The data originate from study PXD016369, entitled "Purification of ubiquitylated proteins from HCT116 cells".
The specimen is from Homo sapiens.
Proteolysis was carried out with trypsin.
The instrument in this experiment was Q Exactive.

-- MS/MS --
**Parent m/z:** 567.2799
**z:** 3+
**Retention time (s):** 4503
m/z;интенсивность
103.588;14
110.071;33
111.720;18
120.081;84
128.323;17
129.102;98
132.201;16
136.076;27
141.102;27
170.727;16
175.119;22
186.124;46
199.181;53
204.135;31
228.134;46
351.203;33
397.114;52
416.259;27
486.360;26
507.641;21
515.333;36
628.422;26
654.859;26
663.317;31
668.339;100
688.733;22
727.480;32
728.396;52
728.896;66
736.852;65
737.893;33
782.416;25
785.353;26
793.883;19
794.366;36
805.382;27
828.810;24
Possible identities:
1) INFDK(gg)YHPGYFGK, 99%
Mods: a diglycine remnant of ubiquitin on K5
Formula: C81H110N20O21
Matched intensity: 47%
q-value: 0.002
Source protein: Large ribosomal subunit protein uL15 (RPL27A, P46776)
Protein positions: 43-55
Protein's organism: Homo sapiens
Residues whose order the peaks leave open: D4-H7, P8-Y10, G12-K13
Fragment assignments: 204.135 [y(2)], 351.203 [y(3)], 668.339 [y(6)], 663.317 [y(10)²⁺], 736.852 [y(11)²⁺], 793.883 [y(12)²⁺], 228.134 [b(2)], 129.102 [y(1)-H2O], 186.124 [y(2)-H2O], 785.353 [y(12)-NH3²⁺], 110.071 [immonium H], 120.081 [immonium F], 136.076 [immonium Y]